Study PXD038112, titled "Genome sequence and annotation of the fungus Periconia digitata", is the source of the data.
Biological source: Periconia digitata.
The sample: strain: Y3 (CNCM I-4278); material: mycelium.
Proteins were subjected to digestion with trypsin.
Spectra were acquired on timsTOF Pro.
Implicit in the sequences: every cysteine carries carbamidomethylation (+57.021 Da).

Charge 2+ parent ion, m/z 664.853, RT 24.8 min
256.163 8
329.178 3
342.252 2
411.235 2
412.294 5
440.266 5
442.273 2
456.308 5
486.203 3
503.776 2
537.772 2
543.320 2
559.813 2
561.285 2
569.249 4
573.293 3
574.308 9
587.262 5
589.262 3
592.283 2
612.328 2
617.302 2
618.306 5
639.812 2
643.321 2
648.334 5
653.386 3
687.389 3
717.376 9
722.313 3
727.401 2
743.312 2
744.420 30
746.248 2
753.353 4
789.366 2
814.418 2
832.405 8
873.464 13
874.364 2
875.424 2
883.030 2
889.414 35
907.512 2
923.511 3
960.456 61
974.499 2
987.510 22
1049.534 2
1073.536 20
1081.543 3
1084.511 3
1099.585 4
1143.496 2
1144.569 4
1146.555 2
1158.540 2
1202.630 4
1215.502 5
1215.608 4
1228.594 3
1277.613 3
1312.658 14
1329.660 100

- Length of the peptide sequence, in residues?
  Length: 14 residues.

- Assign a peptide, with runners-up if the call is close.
  LAALAGDVGVDEAK [confident]

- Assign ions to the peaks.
  561.285 [y5]; 618.306 [y6]; 717.376 [y7]; 832.405 [y8]; 889.414 [y9]; 960.456 [y10]; 1073.536 [y11]; 1144.569 [y12]; 1215.608 [y13]; 256.163 [b3]; 612.328 [b7]; 329.178 [y3-H2O]

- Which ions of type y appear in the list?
  y5, y6, y7, y8, y9, y10, y11, y12 and y13.